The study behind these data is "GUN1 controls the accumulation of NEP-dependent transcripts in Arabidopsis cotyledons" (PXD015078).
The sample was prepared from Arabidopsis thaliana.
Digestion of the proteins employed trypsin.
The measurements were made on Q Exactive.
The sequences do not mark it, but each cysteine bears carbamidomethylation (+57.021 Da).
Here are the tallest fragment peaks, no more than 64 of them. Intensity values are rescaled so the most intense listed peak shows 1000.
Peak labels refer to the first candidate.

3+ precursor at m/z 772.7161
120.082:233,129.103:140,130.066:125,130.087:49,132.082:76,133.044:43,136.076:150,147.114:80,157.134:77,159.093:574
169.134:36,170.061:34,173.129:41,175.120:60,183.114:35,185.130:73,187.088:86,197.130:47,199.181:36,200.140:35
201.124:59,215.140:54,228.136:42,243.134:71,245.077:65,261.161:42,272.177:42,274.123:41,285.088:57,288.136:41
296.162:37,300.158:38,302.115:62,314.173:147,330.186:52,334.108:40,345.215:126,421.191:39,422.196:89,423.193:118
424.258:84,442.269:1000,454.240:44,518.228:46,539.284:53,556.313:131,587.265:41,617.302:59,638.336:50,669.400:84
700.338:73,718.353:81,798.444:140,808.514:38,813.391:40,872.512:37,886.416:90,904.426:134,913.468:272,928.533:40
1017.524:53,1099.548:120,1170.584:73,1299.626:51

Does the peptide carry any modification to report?
Yes. What should be reported: oxidation on M5.

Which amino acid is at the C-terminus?
K, that is, lysine.

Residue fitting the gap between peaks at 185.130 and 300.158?
The match is aspartate (D): gap 115.028, residue mass 115.027.

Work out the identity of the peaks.
129.103 -> y1-H2O, 130.087 -> y1-NH3, 147.114 -> y1, 157.134 -> a2, 159.093 -> W immonium, 173.129 -> int(VT-CO), 183.114 -> int(VT-H2O), 185.130 -> b2, 200.140 -> int(LN-CO), 201.124 -> int(VT), 215.140 -> int(IE-CO), 228.136 -> int(LN), 243.134 -> int(IE), 245.077 -> int(DE), 274.123 -> int(WD-CO), 288.136 -> int(TW), 296.162 -> int(PPT), 300.158 -> b3, 302.115 -> int(WD), 314.173 -> int(IEA), 334.108 -> int(DAM[Oxidation]), 345.215 -> y3, 424.258 -> y4-H2O, 442.269 -> y4, 518.228 -> b5, 539.284 -> y5-NH3, 556.313 -> y5, 617.302 -> b6, 669.400 -> y6, 700.338 -> b7-H2O, 718.353 -> b7, 798.444 -> y7, 886.416 -> b8-H2O, 904.426 -> b8, 913.468 -> y8, 1017.524 -> b9, 1099.548 -> y9, 1170.584 -> y10, 1299.626 -> y11

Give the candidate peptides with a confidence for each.
LADAM[Oxidation]VTWIEAWDELNPPTK
Confidence: 0.99

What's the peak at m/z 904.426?
For m/z 904.426, the assignment is b8: the first 8 residues (LADAMVTW), charge 1+.